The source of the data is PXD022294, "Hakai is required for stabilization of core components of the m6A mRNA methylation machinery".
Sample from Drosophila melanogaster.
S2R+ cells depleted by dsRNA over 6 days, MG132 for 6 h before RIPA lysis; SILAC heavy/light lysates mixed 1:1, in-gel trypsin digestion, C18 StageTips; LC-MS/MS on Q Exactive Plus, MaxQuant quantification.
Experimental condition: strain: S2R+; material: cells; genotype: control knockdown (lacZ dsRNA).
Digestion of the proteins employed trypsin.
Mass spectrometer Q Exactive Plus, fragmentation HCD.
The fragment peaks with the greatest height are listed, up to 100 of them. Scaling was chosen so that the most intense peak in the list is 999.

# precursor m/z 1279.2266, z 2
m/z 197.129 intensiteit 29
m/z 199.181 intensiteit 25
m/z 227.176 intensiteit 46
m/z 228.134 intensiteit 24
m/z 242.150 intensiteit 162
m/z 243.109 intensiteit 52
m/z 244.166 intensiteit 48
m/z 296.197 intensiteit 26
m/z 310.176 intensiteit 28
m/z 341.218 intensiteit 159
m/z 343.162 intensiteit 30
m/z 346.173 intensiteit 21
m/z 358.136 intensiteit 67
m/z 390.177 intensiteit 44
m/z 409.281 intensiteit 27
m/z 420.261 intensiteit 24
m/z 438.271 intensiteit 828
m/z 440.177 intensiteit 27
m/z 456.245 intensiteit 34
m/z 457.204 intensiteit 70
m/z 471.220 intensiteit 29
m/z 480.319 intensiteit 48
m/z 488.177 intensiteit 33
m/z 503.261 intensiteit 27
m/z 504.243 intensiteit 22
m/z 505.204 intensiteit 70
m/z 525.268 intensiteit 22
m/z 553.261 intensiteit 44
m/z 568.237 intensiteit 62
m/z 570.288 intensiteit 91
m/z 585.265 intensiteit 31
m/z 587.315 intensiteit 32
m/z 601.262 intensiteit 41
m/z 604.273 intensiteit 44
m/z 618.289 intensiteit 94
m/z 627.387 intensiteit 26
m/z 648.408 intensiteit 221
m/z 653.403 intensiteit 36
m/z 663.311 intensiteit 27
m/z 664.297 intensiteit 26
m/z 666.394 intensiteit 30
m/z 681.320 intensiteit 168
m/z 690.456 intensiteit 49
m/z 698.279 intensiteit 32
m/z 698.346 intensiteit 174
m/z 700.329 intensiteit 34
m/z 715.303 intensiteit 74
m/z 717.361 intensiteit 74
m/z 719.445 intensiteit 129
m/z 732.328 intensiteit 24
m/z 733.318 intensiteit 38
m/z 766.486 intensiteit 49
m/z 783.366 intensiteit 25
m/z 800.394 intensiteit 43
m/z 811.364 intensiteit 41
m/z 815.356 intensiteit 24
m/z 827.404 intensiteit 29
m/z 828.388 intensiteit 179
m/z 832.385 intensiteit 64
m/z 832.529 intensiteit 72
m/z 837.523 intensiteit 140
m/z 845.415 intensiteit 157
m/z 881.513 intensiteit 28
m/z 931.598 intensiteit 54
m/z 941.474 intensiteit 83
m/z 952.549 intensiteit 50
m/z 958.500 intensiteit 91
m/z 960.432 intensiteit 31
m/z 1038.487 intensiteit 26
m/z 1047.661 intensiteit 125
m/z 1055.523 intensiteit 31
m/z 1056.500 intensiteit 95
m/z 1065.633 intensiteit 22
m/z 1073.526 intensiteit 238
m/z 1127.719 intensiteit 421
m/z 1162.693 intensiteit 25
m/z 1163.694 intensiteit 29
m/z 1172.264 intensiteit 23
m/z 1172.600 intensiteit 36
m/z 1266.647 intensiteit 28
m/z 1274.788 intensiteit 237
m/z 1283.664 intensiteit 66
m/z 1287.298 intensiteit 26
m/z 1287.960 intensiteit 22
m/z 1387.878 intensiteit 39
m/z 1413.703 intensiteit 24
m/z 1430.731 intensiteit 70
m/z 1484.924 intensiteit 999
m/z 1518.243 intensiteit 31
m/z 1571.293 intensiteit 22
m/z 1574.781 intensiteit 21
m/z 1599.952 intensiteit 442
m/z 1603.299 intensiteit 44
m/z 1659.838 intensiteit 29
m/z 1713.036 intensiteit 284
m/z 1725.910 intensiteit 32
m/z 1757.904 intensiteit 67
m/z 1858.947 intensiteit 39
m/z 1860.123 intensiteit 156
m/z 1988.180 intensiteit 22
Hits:
#1 IQVDNQFLDPIFPVVLAPIPPPK, probability 0.99
Mods: none
Chemical formula: C124H193N27O31
Theoretical neutral mass: 2556.4356 Da
Explained intensity: 74%
Bond coverage: 17 of 22
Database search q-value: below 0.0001
From protein: Intermembrane lipid transfer protein Vps13 (Vps13, A1Z713)
Order not shown by the fragments: I1-Q2, P13-V14, P18-I19, P22-K23
Ion assignments: y2 244.166 | y4 438.271 | y6 648.408 | y7 719.445 | y8 832.529 | y9 931.598 | y11 1127.719 | y12 1274.788 | y13 1387.878 | y14 1484.924 | y15 1599.952 | y16 1713.036 | b2 242.150 | b3 341.218 | b4 456.245 | b5 570.288 | b6 698.346 | b7 845.415 | b8 958.500 | b9 1073.526 | b11 1283.664 | b12 1430.731 | b15 1725.910 | y4-H2O 420.261 | b5-NH3 553.261 | b6-NH3 681.320 | b7-H2O 827.404 | b7-NH3 828.388 | b8-NH3 941.474 | b9-H2O 1055.523 | b9-NH3 1056.500 | b11-NH3 1266.647 | b12-NH3 1413.703 | int PV 197.129 | int QV 228.134 | int NQ 243.109 | int PVV 296.197 | int QVD 343.162 | int DNQ 358.136 | int NQF 390.177 | int PVVL 409.281 | int QVDN 457.204 | int PVVLA 480.319 | int NQFL 503.261 | int QFLD 504.243 | int DNQF 505.204 | int PIFPVV 653.403